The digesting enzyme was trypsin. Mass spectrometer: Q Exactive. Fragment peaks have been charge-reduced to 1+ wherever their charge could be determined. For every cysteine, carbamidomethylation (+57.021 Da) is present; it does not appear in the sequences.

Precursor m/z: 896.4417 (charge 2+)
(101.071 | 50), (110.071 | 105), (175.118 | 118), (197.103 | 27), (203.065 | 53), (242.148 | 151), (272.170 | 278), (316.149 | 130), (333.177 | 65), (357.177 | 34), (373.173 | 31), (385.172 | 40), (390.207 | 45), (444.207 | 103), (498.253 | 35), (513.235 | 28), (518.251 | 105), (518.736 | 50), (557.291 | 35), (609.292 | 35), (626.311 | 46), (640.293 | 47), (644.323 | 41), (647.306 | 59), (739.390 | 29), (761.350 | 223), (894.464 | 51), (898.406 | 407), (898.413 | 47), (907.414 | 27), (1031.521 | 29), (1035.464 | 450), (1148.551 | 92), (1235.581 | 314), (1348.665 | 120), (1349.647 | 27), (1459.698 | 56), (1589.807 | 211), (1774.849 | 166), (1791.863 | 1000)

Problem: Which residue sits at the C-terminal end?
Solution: It is arginine (R).

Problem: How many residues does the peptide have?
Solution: It has 15 residues.

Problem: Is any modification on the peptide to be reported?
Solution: No, there is none to report.

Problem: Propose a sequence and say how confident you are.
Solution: SDLQLSIHHNEQSQR (0.99)

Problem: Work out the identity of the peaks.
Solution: 101.071 [imm Q], 110.071 [imm H], 175.118 [y1], 203.065 [b2], 242.148 [int. LQ], 316.149 [b3], 357.177 [int. DLQ], 390.207 [y3], 444.207 [b4], 557.291 [b5], 609.292 [y10-H2O++], 626.311 [b6-H2O], 644.323 [b6], 647.306 [y5], 739.390 [b7-H2O], 761.350 [y6], 894.464 [b8], 898.413 [y7], 1031.521 [b9], 1035.464 [y8], 1148.551 [y9], 1235.581 [y10], 1348.665 [y11], 1459.698 [y12-NH3], 1589.807 [y13], 1791.863 [precursor]

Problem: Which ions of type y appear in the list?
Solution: y1, y3, y5, y6, y7, y8, y9, y10, y11 and y13.

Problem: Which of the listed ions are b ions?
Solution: b2, b3, b4, b5, b6, b8 and b9.

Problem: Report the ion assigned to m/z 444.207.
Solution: For m/z 444.207, the assignment is b4: the first 4 residues (SDLQ), charge 1+.